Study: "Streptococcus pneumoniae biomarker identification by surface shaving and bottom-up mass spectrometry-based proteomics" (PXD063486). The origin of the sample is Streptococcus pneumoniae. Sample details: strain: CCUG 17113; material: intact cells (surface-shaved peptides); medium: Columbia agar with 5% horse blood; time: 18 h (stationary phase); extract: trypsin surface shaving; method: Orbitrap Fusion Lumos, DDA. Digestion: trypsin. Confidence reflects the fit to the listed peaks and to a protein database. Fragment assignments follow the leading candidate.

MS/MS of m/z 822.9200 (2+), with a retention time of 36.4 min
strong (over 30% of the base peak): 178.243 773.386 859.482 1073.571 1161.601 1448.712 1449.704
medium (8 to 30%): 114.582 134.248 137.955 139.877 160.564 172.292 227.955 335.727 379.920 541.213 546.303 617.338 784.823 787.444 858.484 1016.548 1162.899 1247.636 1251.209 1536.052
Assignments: 546.303 [y5+] | 617.338 [y6+] | 773.386 [y18++] | 787.444 [y8+] | 858.484 [y9+] | 1016.548 [y11+] | 1073.571 [y12+] | 1247.636 [y14+] | 1448.712 [y17+] | 1449.704 [y17+ iso1]
First choice: VPGGSSSGSAAAVASGQVR
Match probability: 99%
Modified residues: none | Chemical formula: C66H113N23O26 | Theoretical neutral mass: 1643.8227 Da | Mass error: +1.7 ppm | Intensity explained: 47% | Backbone bonds with an ion: 9 of 18 | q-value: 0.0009 | From protein: Glutamyl-tRNA(Gln) amidotransferase subunit A (gatA, Q97SE6) | Precursor neutral mass: 1643.825 Da | Stretches of unproven order: G3-S5, S9-A10, A12-V13, S15-R19